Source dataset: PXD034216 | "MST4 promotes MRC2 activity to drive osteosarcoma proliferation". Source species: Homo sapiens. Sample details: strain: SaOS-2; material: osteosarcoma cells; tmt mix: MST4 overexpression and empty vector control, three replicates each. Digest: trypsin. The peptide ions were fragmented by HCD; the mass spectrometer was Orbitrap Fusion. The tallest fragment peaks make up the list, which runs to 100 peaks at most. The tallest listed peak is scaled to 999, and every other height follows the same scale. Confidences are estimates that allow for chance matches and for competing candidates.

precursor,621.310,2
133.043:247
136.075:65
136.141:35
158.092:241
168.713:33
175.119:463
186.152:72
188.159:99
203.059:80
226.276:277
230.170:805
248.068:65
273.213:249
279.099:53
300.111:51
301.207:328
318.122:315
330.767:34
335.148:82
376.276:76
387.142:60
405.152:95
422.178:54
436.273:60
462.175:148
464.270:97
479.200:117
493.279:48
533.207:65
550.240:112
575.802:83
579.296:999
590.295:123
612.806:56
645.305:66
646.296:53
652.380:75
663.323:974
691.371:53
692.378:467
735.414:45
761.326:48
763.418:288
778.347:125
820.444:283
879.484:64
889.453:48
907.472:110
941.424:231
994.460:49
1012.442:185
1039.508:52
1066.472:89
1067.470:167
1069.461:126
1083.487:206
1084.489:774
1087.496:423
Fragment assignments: y1 +R 175.119, y2 +C(cam) 335.148, y3 +S 422.178, y4 +G 479.200, y5 +A 550.240, y6 +L 663.323, y7 +D 778.347, y8 +Y 941.424, b1 +(tmt)-A 301.207, b2 +Y 464.270, b3 +D 579.296, b4 +L 692.378, b5 +A 763.418, b6 +G 820.444, b7 +S 907.472, y1-NH3 158.092, y2-NH3 318.122, y3-NH3 405.152, y4-NH3 462.175, y5-NH3 533.207, y6-H2O 645.305, y6-NH3 646.296, y7-NH3 761.326, b7-H2O 889.453, a1 273.213, a2 436.273, internal SC(cam) 248.068, internal YD 279.099, immonium C(cam) 133.043, immonium Y 136.075, whole tag 230.170
First choice: (tmt)-AYDLAGSC(cam)R
Match confidence: confident
PTMs: a TMT 6/10/11-plex tag on the N-terminus and carbamidomethylation on C8
Calculated mass: 1240.6073 Da
Matched intensity: 68%
Bonds covered: 8 of 8
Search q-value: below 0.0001
Protein: DNA topoisomerase 2-beta (TOP2B, Q02880)
Location: 264-272
Measured neutral mass: 1240.605 Da
Order taken from the database: none